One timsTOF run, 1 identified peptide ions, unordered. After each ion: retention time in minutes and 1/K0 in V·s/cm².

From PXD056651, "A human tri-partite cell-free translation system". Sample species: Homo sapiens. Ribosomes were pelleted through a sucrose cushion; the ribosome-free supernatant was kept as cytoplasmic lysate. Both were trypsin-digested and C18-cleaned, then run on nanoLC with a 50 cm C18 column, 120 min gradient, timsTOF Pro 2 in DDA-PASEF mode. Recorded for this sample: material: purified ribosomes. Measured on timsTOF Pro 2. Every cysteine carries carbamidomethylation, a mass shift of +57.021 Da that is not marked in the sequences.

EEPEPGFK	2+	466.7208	24.9	0.857